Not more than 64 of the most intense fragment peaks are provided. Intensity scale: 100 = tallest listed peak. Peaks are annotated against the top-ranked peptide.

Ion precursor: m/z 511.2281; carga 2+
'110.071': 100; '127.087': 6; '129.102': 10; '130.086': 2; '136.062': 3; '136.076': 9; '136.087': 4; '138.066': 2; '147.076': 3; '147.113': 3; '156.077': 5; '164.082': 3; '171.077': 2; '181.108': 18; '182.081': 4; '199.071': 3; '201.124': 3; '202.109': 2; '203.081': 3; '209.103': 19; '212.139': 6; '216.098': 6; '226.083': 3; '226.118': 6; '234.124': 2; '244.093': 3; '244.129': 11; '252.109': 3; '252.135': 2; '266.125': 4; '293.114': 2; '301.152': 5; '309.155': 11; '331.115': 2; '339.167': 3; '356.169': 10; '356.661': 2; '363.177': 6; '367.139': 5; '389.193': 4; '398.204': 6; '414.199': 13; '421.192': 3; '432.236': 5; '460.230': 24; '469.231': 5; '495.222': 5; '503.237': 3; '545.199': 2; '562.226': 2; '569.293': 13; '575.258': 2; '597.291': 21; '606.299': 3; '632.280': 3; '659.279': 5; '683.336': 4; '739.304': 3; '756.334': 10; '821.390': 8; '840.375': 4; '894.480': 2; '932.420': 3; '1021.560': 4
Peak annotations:
m/z 182.081: y1 +Y
m/z 562.226: y4 +HNE
m/z 659.279: y5 +P
m/z 756.334: y6 +P
m/z 209.103: b2 +HA
m/z 266.125: b3 +G
m/z 363.177: b4 +P
m/z 460.230: b5 +P
m/z 597.291: b6 +H
m/z 356.169: b7^2 +N
m/z 840.375: b8 +E
m/z 293.114: y2-H2O
m/z 545.199: y4-NH3
m/z 739.304: y6-NH3
m/z 181.108: a2
m/z 432.236: a5
m/z 569.293: a6
m/z 216.098: int. NE-CO
m/z 226.083: int. NE-H2O
m/z 226.118: int. AGP
m/z 244.093: int. NE
m/z 252.109: int. HN
m/z 252.135: int. GPP
m/z 389.193: int. GPPH
m/z 575.258: int. PPHNE
m/z 110.071: imm. H
m/z 136.076: imm. Y
Proposed peptide: HAGPPHNEY (99%)
Theoretical neutral mass: 1020.4413 Da
Backbone bonds with an ion: 7 of 8
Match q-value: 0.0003
Protein: Xylosyltransferase 2 (XYLT2, Q9H1B5)
Residues: 765-773
Neutral mass: 1020.442 Da

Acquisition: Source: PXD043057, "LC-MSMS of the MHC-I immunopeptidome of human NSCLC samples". The sample comes from Homo sapiens. Sample conditions: material: lung tumor tissue; clinical group: non-small cell lung carcinoma; extract: MHC class I immunoprecipitation (W6/32), eluted peptides. Data were acquired on peptides that had not been treated with a protease. Data acquired on orbitrap.